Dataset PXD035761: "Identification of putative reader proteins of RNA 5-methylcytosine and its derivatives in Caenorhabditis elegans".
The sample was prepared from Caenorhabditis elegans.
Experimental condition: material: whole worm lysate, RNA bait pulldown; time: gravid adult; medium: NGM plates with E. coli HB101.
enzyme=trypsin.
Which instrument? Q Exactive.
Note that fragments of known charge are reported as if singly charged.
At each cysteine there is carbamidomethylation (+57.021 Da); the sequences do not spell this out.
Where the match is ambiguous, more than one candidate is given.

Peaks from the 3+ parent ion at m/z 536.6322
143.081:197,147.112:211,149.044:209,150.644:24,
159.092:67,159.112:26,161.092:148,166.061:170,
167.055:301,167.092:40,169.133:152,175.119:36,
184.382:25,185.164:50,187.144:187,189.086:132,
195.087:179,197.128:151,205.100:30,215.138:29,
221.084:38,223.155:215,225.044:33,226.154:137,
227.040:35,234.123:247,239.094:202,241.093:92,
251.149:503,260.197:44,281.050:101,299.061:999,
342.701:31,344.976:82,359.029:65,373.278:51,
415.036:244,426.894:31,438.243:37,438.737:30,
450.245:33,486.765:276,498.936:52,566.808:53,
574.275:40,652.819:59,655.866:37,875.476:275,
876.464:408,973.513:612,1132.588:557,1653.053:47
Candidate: LHPKPEATMTELLK, strong, 90%
Formula: C72H122N18O21S | Theoretical neutral mass: 1606.8753 Da | Cleavages seen: 6 of 13 | Source protein: TOG domain-containing protein (gcn-1, B3CJ34) | Protein positions: 2342-2355 | Species: Caenorhabditis elegans | Neutral mass: 1606.875 Da | Residues whose order the peaks leave open: P3-K4, P5-E11
Fragment ions: [(1132.588, "y(10)"), (251.149, "b(2)"), (223.155, "a(2)"), (147.112, "y(1)"), (187.144, "y(3)(2+)"), (498.936, "y(13)(3+)"), (373.278, "y(3)"), (260.197, "y(2)")]